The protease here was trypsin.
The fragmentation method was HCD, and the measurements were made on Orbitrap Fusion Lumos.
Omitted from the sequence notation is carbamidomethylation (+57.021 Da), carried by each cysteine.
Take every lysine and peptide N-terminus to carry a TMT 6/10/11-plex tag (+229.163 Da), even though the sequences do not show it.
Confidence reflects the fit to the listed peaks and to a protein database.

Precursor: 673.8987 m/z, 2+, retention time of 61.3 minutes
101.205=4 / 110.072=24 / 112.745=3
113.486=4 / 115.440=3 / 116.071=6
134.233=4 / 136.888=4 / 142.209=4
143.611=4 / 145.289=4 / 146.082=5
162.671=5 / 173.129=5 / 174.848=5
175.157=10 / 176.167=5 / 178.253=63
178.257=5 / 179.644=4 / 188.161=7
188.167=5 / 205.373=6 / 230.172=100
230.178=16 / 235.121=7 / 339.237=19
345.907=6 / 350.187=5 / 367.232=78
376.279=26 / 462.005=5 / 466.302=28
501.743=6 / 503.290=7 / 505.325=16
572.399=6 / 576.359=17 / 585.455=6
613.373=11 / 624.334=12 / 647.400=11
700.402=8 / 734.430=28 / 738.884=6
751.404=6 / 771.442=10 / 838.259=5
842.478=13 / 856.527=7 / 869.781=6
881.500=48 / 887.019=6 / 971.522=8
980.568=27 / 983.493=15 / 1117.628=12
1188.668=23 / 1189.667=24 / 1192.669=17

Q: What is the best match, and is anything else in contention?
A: HVFSAAEK - very high, 99%

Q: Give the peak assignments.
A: 110.072 = imm(H), 230.172 = cleaved tag, 339.237 = a1, 367.232 = b1, 376.279 = y1, 466.302 = b2, 505.325 = y2, 576.359 = y3, 613.373 = b3, 647.400 = y4, 700.402 = b4, 734.430 = y5, 771.442 = b5, 842.478 = b6, 881.500 = y6, 971.522 = b7, 980.568 = y7

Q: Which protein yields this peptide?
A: Transcriptional regulator, LysR family (Dhaf_4866, B8G0C5), residues 278 to 285.

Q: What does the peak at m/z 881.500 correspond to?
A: At m/z 881.500 the ion is y6, which denotes the last 6 residues (FSAAEK), charge 1+.

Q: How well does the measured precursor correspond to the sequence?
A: The expected m/z is 673.8953, making the error +5.1 ppm.